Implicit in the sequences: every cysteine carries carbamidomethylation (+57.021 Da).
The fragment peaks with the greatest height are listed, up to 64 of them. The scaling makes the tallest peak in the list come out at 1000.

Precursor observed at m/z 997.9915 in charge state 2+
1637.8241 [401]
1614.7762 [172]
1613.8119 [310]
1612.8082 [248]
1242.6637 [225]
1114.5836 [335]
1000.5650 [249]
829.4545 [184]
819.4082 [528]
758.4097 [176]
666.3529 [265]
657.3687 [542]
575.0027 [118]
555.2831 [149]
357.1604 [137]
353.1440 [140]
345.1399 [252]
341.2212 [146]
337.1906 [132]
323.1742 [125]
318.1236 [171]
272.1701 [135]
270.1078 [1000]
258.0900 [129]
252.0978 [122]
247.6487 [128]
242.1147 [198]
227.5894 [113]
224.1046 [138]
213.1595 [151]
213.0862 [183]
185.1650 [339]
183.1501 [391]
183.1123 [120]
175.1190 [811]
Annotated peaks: y1+ (175.1190), y7+ (657.3687), y8+ (758.4097), y9+ (829.4545), y12+ (1114.5836), y13+ (1242.6637), y17+ (1612.8082), b3+ (270.1078), b3-H2O+ (252.0978), a3+ (242.1147), internal PD (213.0862), internal TQD (345.1399), y17+ iso1 (1613.8119)
Proposed peptide: DGPLPDGTQDGLATPAATAAR
How sure: 0.90
Modified residues: none
Chemical formula: C83H135N25O32
Theoretical neutral mass: 1993.9705 Da
Precursor mass error: -1.0 ppm
Intensity explained: 51%
Cleavages seen: 8 of 20
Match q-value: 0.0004
Precursor neutral mass: 1993.968 Da
Order taken from the database: D1-P3, P5-T8, D10-L12, P15-A20

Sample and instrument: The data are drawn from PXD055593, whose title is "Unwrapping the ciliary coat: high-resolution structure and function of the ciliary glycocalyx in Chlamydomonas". Species sampled: Chlamydomonas reinhardtii. Conditions of this sample: strain: M32; genotype: wild type; material: isolated cilia. Digestion protease: trypsin. Run on Q Exactive HF, fragmented with HCD.